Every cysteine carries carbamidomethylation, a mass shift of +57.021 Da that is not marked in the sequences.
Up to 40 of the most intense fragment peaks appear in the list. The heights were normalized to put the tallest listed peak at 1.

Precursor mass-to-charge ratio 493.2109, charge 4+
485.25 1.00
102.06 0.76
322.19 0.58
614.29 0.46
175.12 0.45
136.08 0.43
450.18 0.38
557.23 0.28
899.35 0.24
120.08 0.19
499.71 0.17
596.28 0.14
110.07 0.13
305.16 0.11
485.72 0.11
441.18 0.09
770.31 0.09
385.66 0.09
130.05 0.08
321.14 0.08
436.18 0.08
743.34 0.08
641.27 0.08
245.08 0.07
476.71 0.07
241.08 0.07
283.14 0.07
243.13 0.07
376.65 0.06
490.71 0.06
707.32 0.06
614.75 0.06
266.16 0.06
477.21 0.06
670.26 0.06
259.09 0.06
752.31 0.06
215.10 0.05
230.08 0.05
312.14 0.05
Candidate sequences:
1. HKMEDEEVDNEEYFR, high
Molecular formula: C83H120N22O32S
Share of listed intensity explained: 91%
Bond coverage: 11 of 14
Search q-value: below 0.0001
Protein: Peptidase C14 caspase domain-containing protein (AXG93_237s1000, A0A176VKF0)
Position in protein: 261-275
Taxon: Marchantia polymorpha
Ions assigned: 102.06 (imm(E)), 110.07 (imm(H)), 120.08 (imm(F)), 136.08 (imm(Y)), 175.12 (y1), 215.10 (VD internal), 230.08 (DN internal), 241.08 (EE-H2O internal), 243.13 (y3 2+), 245.08 (ED internal), 259.09 (EE internal), 266.16 (b2), 305.16 (y2-NH3), 321.14 (b5 2+), 322.19 (y2), 376.65 (b6-H2O 2+), 385.66 (b6 2+), 441.18 (b7-H2O 2+), 450.18 (b7 2+), 485.25 (y3), 490.71 (b8-H2O 2+), 499.71 (b8 2+), 557.23 (b9 2+), 596.28 (y4-H2O), 614.29 (y4), 641.27 (b5), 670.26 (b11-NH3 2+), 743.34 (y5), 752.31 (b6-H2O), 770.31 (b6), 899.35 (b7)

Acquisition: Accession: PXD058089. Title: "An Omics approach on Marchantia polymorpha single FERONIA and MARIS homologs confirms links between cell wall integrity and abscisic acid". Source species: Marchantia polymorpha. Digest: trypsin. The measurements used Q Exactive Plus as the mass spectrometer and HCD for fragmentation.